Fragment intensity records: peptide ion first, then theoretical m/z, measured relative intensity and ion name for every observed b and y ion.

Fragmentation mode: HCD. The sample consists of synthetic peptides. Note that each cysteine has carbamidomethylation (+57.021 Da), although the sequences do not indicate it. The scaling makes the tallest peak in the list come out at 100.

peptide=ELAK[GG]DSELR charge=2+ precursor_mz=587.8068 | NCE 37
175.119 = 17 (y1)
243.134 = 12 (b2)
288.203 = 32 (y2)
417.246 = 5 (y3)
431.225 = 7 (y6++)
466.743 = 7 (y7++)
504.278 = 47 (y4)
619.305 = 100 (y5)
861.442 = 33 (y6)
932.480 = 57 (y7)
1045.564 = 1 (y8)

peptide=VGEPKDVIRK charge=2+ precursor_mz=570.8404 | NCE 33
147.113 = 13 (y1)
157.097 = 20 (b2)
286.140 = 11 (b3)
379.748 = 6 (y6++)
416.298 = 4 (y3)
419.737 = 9 (b8++)
428.274 = 100 (y7++)
497.788 = 14 (b9++)
515.366 = 15 (y4)
521.306 = 25 (y9++)
626.314 = 4 (b6)
630.393 = 41 (y5)
758.488 = 17 (y6)
855.541 = 61 (y7)
1041.605 = 6 (y9)

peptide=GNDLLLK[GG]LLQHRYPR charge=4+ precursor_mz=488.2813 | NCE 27
172.072 = 17 (b2)
175.119 = 4 (y1)
272.172 = 2 (y2)
287.099 = 14 (b3)
296.172 = 2 (y4++)
323.851 = 1 (y7+++)
361.545 = 3 (y8+++)
364.701 = 5 (y5++)
400.183 = 5 (b4)
428.730 = 20 (y6++)
435.235 = 1 (y3)
442.258 = 37 (y9+++)
479.953 = 72 (y10+++)
485.272 = 62 (y7++)
513.267 = 4 (b5)
517.647 = 87 (y11+++)
541.815 = 100 (y8++)
555.342 = 30 (y12+++)
593.684 = 70 (y13+++)
626.351 = 9 (b6)
631.699 = 2 (y14+++)
662.883 = 50 (y9++)
719.425 = 43 (y10++)
775.968 = 22 (y11++)
868.489 = 2 (b7)

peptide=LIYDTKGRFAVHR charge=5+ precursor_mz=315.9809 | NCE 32
156.593 = 7 (y2++)
175.119 = 75 (y1)
206.127 = 4 (y3++)
227.175 = 4 (b2)
281.496 = 8 (y7+++)
312.178 = 30 (y2)
324.195 = 3 (y8+++)
357.877 = 13 (y9+++)
393.230 = 3 (y6++)
396.219 = 6 (b7++)
411.246 = 13 (y3)
421.741 = 100 (y7++)
422.240 = 41 (b11+++)
450.574 = 3 (y11+++)
482.283 = 8 (y4)
485.788 = 56 (y8++)
536.312 = 55 (y9++)
593.826 = 54 (y10++)
629.352 = 12 (y5)

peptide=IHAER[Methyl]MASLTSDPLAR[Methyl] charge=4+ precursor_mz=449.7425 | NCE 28
189.135 = 17 (y1)
235.658 = 76 (y4++)
251.150 = 28 (b2)
260.172 = 35 (y2)
293.171 = 1 (y5++)
322.187 = 4 (b3)
373.256 = 45 (y3)
412.216 = 10 (b7++)
451.230 = 1 (b4)
455.732 = 53 (b8++)
470.309 = 100 (y4)
512.274 = 25 (b9++)
562.798 = 11 (b10++)
585.336 = 7 (y5)
588.308 = 10 (y11++)
606.314 = 2 (b11++)
663.827 = 12 (b12++)
672.367 = 8 (y6)
673.366 = 4 (y12++)
773.415 = 6 (y7)
823.424 = 4 (b7)
910.456 = 12 (b8)
1023.540 = 5 (b9)

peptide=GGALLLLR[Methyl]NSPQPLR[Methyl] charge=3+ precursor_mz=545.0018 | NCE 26
186.087 = 13 (b3)
189.135 = 2 (y1)
200.139 = 1 (y3++)
299.171 = 16 (b4)
312.695 = 10 (y5++)
356.211 = 1 (y6++)
399.271 = 13 (y3)
404.774 = 2 (b8++)
412.255 = 11 (b5)
498.291 = 11 (y8++)
505.311 = 4 (b10++)
525.340 = 5 (b6)
527.330 = 3 (y4)
553.838 = 1 (b11++)
554.833 = 37 (y9++)
611.375 = 84 (y10++)
624.383 = 23 (y5)
667.917 = 100 (y11++)
724.459 = 20 (y12++)
759.978 = 4 (y13++)
808.540 = 1 (b8)
825.458 = 6 (y7)
922.583 = 2 (b9)
1009.615 = 6 (b10)

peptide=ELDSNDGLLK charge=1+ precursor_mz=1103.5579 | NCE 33
147.113 = 16 (y1)
243.134 = 8 (b2)
260.197 = 41 (y2)
358.161 = 7 (b3)
373.281 = 16 (y3)
430.302 = 100 (y4)
445.193 = 4 (b4)
545.329 = 33 (y5)
659.372 = 19 (y6)
674.263 = 8 (b6)
731.284 = 37 (b7)
746.404 = 62 (y7)
844.368 = 27 (b8)
861.431 = 22 (y8)
957.452 = 5 (b9)
974.515 = 9 (y9)